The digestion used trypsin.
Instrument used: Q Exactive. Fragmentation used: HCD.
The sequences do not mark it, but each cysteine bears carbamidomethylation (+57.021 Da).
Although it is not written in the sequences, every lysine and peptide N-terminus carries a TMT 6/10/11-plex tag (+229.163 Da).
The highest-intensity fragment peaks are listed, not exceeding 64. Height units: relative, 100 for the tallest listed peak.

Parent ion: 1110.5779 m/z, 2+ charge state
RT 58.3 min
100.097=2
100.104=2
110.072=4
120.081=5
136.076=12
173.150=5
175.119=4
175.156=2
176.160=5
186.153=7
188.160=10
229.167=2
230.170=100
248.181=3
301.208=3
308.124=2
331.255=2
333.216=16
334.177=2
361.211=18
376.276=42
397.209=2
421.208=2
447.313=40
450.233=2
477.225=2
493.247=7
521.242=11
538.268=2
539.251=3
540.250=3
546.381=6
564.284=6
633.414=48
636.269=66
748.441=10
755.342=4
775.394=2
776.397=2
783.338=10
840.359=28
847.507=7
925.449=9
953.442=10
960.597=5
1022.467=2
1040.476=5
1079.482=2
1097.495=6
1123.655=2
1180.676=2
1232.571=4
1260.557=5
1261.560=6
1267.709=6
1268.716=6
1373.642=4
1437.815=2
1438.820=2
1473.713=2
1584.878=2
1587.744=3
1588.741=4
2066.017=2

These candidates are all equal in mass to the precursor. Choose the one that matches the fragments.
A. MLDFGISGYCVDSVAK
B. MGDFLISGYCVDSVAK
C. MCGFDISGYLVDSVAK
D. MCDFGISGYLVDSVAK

MCDFGISGYLVDSVAK, labeled D. Totals of matched b and y ions: 9 for A, 9 for B, 19 for C and 23 for D.

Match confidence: firm, 99%
Fragment annotation:
m/z 230.170: tag ion
m/z 636.269: b3
m/z 633.414: y4
m/z 376.276: y1
m/z 447.313: y2
m/z 840.359: b5
m/z 361.211: b1
m/z 333.216: a1
m/z 136.076: Y immonium
m/z 521.242: b2
m/z 783.338: b4
m/z 748.441: y5
m/z 953.442: b6
m/z 925.449: a6
m/z 847.507: y6
m/z 493.247: a2
m/z 546.381: y3
m/z 1097.495: b8
m/z 1261.560: b9 13C
m/z 1268.716: y10 13C
m/z 1267.709: y10
m/z 1040.476: b7
m/z 1260.557: b9
m/z 120.081: F immonium
m/z 960.597: y7
m/z 755.342: a4
m/z 1373.642: b10
m/z 1588.741: b12 13C
m/z 1232.571: a9
m/z 1587.744: b12
m/z 1180.676: y9
m/z 308.124: internal SGY
m/z 1438.820: y12 13C
m/z 1123.655: y8
m/z 1022.467: b7-H2O
m/z 1079.482: b8-H2O
m/z 1584.878: y13
m/z 1437.815: y12
m/z 421.208: internal ISGY
m/z 334.177: internal GYL